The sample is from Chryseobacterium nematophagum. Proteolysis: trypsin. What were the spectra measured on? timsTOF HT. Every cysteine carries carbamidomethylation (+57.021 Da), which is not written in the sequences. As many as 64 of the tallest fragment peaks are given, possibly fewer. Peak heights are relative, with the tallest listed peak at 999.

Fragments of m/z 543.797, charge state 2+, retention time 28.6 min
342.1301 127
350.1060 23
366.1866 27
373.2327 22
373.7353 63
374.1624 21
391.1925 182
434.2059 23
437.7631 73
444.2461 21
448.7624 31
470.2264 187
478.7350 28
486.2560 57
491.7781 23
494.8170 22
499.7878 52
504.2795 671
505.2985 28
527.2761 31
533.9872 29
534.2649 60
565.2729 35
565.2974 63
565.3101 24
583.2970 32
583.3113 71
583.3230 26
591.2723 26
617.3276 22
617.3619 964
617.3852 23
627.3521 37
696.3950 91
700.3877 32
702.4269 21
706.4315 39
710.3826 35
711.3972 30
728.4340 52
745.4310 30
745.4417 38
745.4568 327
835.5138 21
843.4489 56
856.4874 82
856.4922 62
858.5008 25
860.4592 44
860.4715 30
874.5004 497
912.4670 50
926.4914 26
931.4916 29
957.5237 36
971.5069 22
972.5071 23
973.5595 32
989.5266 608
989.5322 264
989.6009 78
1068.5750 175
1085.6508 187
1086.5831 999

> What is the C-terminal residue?
The residue is arginine (R).

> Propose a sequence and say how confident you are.
PDEKIITDR - high

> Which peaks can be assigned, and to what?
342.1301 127 b3
350.1060 23 ?
366.1866 27 ?
373.2327 22 y6^2+
373.7353 63 ?
374.1624 21 ?
391.1925 182 y3
434.2059 23 ?
437.7631 73 ?
444.2461 21 ?
448.7624 31 ?
470.2264 187 b4
478.7350 28 ?
486.2560 57 internal DEKI
491.7781 23 ?
494.8170 22 ?
499.7878 52 ?
504.2795 671 y4
505.2985 28 ?
527.2761 31 ?
533.9872 29 ?
534.2649 60 ?
565.2729 35 ?
565.2974 63 b5-H2O
565.3101 24 ?
583.2970 32 ?
583.3113 71 b5
583.3230 26 ?
591.2723 26 ?
617.3276 22 ?
617.3619 964 y5
617.3852 23 ?
627.3521 37 ?
696.3950 91 b6
700.3877 32 ?
702.4269 21 ?
706.4315 39 ?
710.3826 35 ?
711.3972 30 ?
728.4340 52 y6-NH3
745.4310 30 ?
745.4417 38 ?
745.4568 327 y6
835.5138 21 ?
843.4489 56 ?
856.4874 82 y7-H2O
856.4922 62 ?
858.5008 25 ?
860.4592 44 ?
860.4715 30 ?
874.5004 497 y7
912.4670 50 b8
926.4914 26 ?
931.4916 29 ?
957.5237 36 ?
971.5069 22 ?
972.5071 23 y8-NH3
973.5595 32 ?
989.5266 608 y8
989.5322 264 ?
989.6009 78 ?
1068.5750 175 ?
1085.6508 187 ?
1086.5831 999 prec

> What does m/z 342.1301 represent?
m/z 342.1301, ion b3, the first 3 residues (PDE), charge 1+.

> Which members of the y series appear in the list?
y3, y4, y5, y6, y7 and y8.

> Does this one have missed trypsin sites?
Yes: after K4 (1 in all).

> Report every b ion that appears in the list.
b3, b4, b5, b6 and b8.